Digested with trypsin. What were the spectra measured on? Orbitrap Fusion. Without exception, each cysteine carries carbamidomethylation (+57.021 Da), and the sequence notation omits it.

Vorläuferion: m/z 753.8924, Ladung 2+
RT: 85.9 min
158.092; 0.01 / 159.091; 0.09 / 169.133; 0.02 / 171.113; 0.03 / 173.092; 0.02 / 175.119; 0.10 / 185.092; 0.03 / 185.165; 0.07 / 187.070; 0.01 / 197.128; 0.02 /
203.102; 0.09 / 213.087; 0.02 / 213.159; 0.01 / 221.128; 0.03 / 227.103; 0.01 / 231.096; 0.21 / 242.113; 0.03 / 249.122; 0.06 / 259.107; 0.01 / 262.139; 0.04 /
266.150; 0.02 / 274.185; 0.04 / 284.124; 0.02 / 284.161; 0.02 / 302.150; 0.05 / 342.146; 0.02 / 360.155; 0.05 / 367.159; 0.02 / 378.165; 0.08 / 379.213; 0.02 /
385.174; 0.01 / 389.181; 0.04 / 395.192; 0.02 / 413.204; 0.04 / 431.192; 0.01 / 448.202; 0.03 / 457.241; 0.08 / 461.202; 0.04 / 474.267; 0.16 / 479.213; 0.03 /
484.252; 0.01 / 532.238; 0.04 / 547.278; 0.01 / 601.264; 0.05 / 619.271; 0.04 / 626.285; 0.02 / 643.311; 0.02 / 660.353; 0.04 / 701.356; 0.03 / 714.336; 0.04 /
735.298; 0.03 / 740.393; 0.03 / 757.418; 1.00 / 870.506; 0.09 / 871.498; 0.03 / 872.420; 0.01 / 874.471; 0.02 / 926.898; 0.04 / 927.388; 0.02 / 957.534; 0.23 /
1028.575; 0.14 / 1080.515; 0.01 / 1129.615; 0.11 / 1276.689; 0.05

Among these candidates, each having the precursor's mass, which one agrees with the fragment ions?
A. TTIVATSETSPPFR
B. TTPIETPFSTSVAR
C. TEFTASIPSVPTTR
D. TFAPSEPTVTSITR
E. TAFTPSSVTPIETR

Option C: TEFTASIPSVPTTR. The matched b and y ions number 2 for A, 3 for B, 12 for C, 2 for D and 2 for E.

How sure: firm
Explained peaks: 158.09 = y1-NH3, 169.13 = VP-CO internal, 173.09 = TA internal, 175.12 = y1, 185.09 = PS internal, 197.13 = VP internal, 203.10 = a2, 213.09 = b2-H2O, 221.13 = FT-CO internal, 231.10 = b2, 249.12 = FT internal, 266.15 = PSV-H2O internal, 284.16 = PSV internal, 360.16 = b3-H2O, 378.17 = b3, 379.21 = y7++, 457.24 = y4-NH3, 461.20 = b4-H2O, 474.27 = y4, 479.21 = b4, 532.24 = b5-H2O, 619.27 = b6-H2O, 740.39 = y7-NH3, 757.42 = y7, 870.51 = y8, 957.53 = y9, 1028.58 = y10, 1129.62 = y11, 1276.69 = y12